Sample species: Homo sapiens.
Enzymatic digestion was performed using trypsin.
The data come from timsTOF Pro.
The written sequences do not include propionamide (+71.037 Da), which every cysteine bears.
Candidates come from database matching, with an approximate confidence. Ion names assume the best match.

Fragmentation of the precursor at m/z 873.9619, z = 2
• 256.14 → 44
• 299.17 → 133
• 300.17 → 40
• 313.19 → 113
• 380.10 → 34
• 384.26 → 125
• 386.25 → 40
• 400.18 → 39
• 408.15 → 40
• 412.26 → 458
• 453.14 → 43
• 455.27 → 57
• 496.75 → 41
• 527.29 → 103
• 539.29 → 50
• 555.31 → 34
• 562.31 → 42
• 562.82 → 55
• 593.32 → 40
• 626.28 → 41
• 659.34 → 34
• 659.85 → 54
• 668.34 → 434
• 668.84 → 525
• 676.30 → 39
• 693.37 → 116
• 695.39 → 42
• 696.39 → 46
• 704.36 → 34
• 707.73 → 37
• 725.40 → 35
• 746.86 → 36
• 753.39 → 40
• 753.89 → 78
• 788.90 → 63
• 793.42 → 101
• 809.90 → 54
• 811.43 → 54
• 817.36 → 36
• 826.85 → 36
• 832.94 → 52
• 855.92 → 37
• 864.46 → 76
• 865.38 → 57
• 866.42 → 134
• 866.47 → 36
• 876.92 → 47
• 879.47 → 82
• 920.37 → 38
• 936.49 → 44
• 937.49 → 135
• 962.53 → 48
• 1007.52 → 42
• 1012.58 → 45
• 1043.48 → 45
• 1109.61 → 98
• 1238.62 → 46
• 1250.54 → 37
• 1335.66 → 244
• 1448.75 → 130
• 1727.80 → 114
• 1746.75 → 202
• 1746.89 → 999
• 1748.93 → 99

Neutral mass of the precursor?
Mass (neutral) 1745.909 Da, computed as (m/z − 1.00728) × 2.

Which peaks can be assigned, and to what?
527.29 (y5), 695.39 (y7 +PA), 879.47 (y9 +PS), 936.49 (y10 +G), 1007.52 (y11 +A), 1238.62 (y14 +SGS), 1335.66 (y15 +P), 668.34 (y15++), 1448.75 (y16 +L), 753.39 (y17++ +G), 788.90 (y18++ +A), 299.17 (b4), 412.26 (b5 +L), 811.43 (b10), 659.34 (y15-H2O++), 793.42 (b10-H2O), 384.26 (a5), 400.18 (int PSGSA), 659.85 (y15-H2O++ 13C), 668.84 (y15++ 13C)

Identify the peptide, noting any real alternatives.
1. AVAGLPSGSAGPSPAPSPAR (near certain, 99%)

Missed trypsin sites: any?
Missed cleavages: none.

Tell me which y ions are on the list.
y5, y7, y9, y10, y11, y14, y15, y16, y17 and y18.

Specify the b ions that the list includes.
b4, b5 and b10.

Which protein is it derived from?
Caskin-1 (CASKIN1, Q8WXD9), residues 1286 to 1305.